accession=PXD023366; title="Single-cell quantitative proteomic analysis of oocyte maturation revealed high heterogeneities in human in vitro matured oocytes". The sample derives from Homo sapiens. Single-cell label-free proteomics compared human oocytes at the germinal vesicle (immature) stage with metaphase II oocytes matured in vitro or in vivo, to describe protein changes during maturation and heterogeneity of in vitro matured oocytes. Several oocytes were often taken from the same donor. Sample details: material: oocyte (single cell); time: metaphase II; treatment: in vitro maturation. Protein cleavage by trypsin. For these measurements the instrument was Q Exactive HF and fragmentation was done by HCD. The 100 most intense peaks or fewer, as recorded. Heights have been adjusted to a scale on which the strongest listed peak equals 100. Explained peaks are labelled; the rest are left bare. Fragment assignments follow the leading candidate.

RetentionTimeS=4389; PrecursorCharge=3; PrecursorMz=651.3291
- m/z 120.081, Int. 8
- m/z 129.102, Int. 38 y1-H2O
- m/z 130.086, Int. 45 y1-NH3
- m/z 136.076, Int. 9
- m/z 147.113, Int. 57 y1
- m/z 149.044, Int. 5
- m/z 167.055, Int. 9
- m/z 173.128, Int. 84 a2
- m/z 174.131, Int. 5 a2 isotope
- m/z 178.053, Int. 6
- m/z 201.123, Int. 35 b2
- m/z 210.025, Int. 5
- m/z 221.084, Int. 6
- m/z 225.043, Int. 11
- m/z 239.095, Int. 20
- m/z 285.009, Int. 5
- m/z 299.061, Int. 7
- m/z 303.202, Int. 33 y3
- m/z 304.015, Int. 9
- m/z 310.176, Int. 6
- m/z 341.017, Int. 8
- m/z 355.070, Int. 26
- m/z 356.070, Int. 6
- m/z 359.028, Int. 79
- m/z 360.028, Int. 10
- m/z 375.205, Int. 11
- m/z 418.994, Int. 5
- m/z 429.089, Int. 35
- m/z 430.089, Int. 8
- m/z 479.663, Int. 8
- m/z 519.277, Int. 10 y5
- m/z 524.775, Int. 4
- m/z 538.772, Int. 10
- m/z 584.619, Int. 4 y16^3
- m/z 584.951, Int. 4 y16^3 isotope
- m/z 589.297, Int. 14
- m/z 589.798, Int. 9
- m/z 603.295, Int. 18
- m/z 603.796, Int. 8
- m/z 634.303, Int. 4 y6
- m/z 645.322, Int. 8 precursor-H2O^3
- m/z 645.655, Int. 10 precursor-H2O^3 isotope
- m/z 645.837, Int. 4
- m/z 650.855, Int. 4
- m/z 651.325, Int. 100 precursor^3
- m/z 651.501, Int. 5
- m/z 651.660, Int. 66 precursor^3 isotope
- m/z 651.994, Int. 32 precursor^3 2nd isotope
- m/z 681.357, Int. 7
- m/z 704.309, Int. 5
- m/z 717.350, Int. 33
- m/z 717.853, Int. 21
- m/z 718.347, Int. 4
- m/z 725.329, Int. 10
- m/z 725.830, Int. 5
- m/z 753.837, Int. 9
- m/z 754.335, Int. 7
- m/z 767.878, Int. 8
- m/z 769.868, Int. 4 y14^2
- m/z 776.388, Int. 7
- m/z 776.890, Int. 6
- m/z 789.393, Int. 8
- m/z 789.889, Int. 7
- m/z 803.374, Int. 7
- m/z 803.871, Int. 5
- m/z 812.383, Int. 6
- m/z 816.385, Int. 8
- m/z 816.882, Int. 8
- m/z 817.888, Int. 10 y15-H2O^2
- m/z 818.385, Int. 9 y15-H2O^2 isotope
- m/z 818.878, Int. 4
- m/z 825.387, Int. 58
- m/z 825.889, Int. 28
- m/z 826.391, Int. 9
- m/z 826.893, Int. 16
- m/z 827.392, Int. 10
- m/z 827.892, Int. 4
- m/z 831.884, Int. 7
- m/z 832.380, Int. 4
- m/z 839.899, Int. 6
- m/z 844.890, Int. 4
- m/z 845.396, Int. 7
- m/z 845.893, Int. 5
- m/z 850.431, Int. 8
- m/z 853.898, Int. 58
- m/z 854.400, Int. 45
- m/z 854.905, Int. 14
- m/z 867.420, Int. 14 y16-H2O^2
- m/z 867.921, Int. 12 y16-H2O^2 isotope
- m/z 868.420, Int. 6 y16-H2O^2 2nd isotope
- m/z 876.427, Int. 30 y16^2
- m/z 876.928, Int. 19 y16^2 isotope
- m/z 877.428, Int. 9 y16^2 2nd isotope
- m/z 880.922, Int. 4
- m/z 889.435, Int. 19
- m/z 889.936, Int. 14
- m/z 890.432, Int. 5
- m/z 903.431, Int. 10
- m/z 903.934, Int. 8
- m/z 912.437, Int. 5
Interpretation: SLVNLNLLGNELDTDGVK plus a calcium ion in place of two protons (+37.947 Da), site not determined, good, 90%
From protein: NACHT, LRR and PYD domains-containing protein 13 (NLRP13, Q86W25)
Measured neutral mass: 1950.965 Da